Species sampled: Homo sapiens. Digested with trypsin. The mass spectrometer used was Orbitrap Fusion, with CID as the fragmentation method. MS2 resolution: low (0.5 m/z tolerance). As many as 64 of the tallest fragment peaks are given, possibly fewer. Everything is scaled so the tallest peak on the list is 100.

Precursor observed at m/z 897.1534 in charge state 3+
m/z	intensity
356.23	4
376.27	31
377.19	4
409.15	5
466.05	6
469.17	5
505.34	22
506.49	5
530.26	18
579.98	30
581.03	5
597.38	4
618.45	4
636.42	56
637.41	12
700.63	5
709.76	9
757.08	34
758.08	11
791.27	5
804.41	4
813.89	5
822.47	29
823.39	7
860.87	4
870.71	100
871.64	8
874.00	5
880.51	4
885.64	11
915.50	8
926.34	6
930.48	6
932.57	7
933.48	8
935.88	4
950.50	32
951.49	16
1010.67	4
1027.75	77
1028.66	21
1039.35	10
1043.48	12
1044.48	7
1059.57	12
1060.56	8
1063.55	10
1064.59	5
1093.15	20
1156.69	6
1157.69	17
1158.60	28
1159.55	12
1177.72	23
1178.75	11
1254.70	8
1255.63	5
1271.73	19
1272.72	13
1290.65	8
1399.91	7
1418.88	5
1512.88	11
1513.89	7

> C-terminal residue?
K, lysine.

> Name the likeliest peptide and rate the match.
[TMT6plex]-C[Carbamidomethyl]VQEALEVIQLNIQWMEK[TMT6plex]
Match probability: 99%

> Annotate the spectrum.
y1+ (376.27), y1+ iso1 (377.19), y2+ (505.34), y2+ iso1 (506.49), b7++ (530.26), b8++ (579.98), y3-H2O+ (618.45), y3+ (636.42), y3+ iso1 (637.41), b10++ (700.63), y9++ (709.76), b11++ (757.08), y4-H2O+ (804.41), b12++ (813.89), y4+ (822.47), y4+ iso1 (823.39), b13++ (870.71), y12++ (880.51), b6+ (930.48), y5-H2O+ (932.57), y5-NH3+ (933.48), y5+ (950.50), y5+ iso1 (951.49), b15++ (1027.75), b7+ (1059.57), b7+ iso1 (1060.56), y6+ (1063.55), y6+ iso1 (1064.59), b16++ (1093.15), b17++ (1157.69), b8+ (1158.60), b8+ iso1 (1159.55), y7+ (1177.72), y7+ iso1 (1178.75), b9-NH3+ (1254.70), b9-NH3+ iso1 (1255.63), b9+ (1271.73), y8+ (1290.65), b10+ (1399.91), y9+ (1418.88), b11+ (1512.88)